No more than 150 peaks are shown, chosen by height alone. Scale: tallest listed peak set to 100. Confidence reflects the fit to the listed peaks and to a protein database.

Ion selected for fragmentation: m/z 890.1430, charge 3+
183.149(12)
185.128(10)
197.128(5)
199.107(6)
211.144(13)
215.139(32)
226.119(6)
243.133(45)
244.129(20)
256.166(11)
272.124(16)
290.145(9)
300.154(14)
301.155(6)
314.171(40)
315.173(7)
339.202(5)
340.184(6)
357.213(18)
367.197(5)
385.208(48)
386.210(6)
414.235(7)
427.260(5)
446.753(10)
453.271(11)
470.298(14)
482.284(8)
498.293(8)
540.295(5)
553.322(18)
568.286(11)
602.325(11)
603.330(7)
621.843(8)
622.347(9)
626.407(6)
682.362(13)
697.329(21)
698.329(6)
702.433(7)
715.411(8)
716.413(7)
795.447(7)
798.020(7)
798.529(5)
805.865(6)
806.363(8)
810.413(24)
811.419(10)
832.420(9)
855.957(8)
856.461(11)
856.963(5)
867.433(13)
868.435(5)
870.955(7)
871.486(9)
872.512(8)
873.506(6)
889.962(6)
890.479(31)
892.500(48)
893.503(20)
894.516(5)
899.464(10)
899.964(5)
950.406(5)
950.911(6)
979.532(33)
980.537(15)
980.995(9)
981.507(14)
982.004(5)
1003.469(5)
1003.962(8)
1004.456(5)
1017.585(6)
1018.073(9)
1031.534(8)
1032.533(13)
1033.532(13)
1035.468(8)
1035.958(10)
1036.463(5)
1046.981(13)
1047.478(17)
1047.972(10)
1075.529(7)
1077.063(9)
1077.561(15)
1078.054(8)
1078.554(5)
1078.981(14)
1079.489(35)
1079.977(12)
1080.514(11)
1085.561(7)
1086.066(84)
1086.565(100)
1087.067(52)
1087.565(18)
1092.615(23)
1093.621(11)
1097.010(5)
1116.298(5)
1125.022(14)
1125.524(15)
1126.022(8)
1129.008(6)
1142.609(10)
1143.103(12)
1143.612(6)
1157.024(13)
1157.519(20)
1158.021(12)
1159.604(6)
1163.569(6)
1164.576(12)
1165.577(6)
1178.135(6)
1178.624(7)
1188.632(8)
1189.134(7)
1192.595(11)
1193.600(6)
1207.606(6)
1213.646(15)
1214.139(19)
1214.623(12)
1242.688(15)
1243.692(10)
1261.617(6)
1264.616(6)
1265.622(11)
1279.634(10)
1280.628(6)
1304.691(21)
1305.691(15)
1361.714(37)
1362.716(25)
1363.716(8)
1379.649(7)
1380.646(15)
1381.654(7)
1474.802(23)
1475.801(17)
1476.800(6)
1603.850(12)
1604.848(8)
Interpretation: LEAALPLYGHELGPDISPLEAGLHR
Conf.: 0.99
Elemental formula: C121H190N32O36 | Intensity explained: 56% | Cleavages seen: 18 of 24 | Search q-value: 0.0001 | Observed mass: 2667.407 Da | Residues whose order the peaks leave open: L1-E2, P6-L7, P14-D15, G22-R25
Assignments:
183.149 int. LP-CO
211.144 int. LP
215.139 a2
243.133 b2
256.166 int. AAL
272.124 int. EAA
314.171 b3
315.173 b3 M+1
340.184 int. PLE
357.213 a4
367.197 b4-H2O
385.208 b4
386.210 b4 M+1
446.753 y8 2+
470.298 a5
482.284 y4
498.293 b5
553.322 y5
568.286 int. PLYGH
682.362 y6
697.329 int. PLYGHE
698.329 int. PLYGHE M+1
795.447 y7
870.955 y16 2+
871.486 b8
892.500 y8
893.503 y8 M+1
899.464 y17 2+
899.964 y17 2+ M+1
979.532 y9
980.537 y9 M+1
980.995 y18 2+
1077.063 y20-H2O 2+
1077.561 y20-NH3 2+
1078.054 y20-NH3 2+ M+1
1078.554 y20-NH3 2+ M+2
1086.066 y20 2+
1086.565 y20 2+ M+1
1087.067 y20 2+ M+2
1087.565 y20 2+ M+3
1092.615 y10
1093.621 y10 M+1
1142.609 y21 2+
1143.103 y21 2+ M+1
1143.612 y21 2+ M+2
1178.135 y22 2+
1213.646 y23 2+
1214.139 y23 2+ M+1
1304.691 y12
1305.691 y12 M+1
1361.714 y13
1362.716 y13 M+1
1363.716 y13 M+2
1474.802 y14
1475.801 y14 M+1
1476.800 y14 M+2
1603.850 y15
1604.848 y15 M+1
Likely also present: LADVDTMC[Carbamidomethyl]GVIGELGAR (2+, m/z 888.93): b2 185.128, b3 300.154, y6 602.325, y7 715.411, y10 1031.534

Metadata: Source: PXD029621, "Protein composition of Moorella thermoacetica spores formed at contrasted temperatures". Source species: Moorella thermoacetica ATCC 39073. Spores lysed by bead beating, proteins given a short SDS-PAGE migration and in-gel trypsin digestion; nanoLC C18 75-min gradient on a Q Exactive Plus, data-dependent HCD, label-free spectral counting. Sample conditions: strain: ATCC 39073; material: spores; treatment: sporulation at 55 °C; medium: meat liver agar; extract: total spore protein extract. The proteins were cleaved with trypsin. MS/MS on Exactive Plus, fragmentation by HCD.